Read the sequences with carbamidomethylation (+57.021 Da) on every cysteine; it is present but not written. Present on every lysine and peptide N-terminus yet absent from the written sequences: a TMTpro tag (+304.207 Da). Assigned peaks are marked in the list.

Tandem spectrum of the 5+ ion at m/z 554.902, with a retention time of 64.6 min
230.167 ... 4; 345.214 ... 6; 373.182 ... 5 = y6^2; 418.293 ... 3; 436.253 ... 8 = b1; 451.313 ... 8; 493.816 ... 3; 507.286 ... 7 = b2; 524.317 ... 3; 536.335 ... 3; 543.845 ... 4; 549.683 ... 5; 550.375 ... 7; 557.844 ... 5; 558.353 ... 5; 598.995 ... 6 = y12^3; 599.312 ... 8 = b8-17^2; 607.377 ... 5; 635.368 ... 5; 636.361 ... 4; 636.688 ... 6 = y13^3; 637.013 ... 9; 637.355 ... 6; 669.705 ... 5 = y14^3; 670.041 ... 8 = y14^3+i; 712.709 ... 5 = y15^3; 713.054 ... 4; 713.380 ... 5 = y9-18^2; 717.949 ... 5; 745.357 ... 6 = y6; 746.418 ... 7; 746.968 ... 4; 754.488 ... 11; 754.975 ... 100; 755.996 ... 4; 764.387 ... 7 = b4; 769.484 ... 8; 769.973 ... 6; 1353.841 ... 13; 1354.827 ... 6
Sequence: MAQEVLTHLKEHPDAWTR
Match probability: 0.90
PTMs: only the fixed ones
Calculated mass: 2769.4881 Da
Matched intensity: 23%
Backbone bonds with an ion: 7 of 17
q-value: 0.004
Observed mass: 2769.474 Da
Order not shown by the fragments: T7-H12, P13-R18

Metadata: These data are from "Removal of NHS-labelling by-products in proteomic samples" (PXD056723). Organisms in this study: Homo sapiens and Bos taurus. The sample: strain: Expi293; material: cell line tryptic peptides; treatment: Tris quench. The digestion used trypsin. These are HCD spectra acquired on Orbitrap Ascend.